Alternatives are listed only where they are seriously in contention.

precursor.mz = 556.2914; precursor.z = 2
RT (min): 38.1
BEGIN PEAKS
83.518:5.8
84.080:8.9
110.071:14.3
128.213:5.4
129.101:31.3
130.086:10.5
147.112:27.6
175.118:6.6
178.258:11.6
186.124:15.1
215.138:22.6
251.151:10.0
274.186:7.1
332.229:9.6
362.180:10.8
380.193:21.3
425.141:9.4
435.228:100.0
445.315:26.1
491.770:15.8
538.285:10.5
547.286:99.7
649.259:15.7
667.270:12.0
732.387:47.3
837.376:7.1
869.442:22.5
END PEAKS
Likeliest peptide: ELHGDDIGKK, probability 99%
Modified residues: none
Formula: C47H78N14O17
Monoisotopic mass: 1110.5669 Da
Error: +1.2 ppm
Bonds covered: 7 of 9
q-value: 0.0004
Measured neutral mass: 1110.568 Da
Peak annotations: 84.080 -> immonium K-NH3, 110.071 -> immonium H, 129.101 -> y1-H2O, 130.086 -> y1-NH3, 147.112 -> y1, 186.124 -> int(GK), 215.138 -> a2, 251.151 -> int(LH), 332.229 -> y3, 362.180 -> b3-H2O, 380.193 -> b3, 425.141 -> int(HGDD), 435.228 -> y8++, 445.315 -> y4, 491.770 -> y9++, 547.286 -> precursor-H2O++, 649.259 -> b6-H2O, 667.270 -> b6, 732.387 -> y7, 837.376 -> b8, 869.442 -> y8

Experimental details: The sample: organism: Saccharomyces cerevisiae. The digestion used trypsin. Dissociation method: HCD.